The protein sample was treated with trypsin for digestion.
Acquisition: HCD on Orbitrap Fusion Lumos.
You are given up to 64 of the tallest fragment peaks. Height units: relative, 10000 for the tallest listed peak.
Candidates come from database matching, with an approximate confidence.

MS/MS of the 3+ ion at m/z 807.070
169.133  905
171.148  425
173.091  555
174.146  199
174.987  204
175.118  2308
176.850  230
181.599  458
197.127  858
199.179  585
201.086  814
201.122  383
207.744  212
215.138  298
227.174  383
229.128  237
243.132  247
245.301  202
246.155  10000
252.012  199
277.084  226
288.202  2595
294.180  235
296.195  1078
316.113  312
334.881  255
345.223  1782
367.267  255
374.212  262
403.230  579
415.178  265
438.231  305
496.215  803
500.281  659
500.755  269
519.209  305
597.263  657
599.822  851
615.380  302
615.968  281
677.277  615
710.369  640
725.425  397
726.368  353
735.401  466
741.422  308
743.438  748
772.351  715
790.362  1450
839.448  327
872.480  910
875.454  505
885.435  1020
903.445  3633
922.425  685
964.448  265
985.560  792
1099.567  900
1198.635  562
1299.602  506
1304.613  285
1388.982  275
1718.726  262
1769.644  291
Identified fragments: y1 175.12; y2 246.16; y3 345.22; y4 496.22; y5 597.26; y8 922.43; b2 227.17; b3 374.21; b7 790.36; b8 903.45; b10 1099.57; b11 1198.64; y2-17 229.13; b7-64 726.37; b7-18 772.35; b8-64 839.45; b8-18 885.44; a2 199.18; a8 875.45; PV-28 internal 169.13; AE-28 internal 173.09; PV internal 197.13; AE internal 201.09; LT internal 215.14; M(ox)E internal 277.08; PVV internal 296.20; AED internal 316.11; VAED internal 415.18; LM(ox)EE internal 519.21
Top candidate: LLM(ox)EETGIPVVVAEDPLTC(triox)VAR
Confidence: 90%
PTMs: oxidation on M3 and trioxidation on C19
Calculated mass: 2418.2022 Da
Matched intensity: 67%
Cleavages seen: 12 of 21
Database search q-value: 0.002
Neutral mass: 2418.188 Da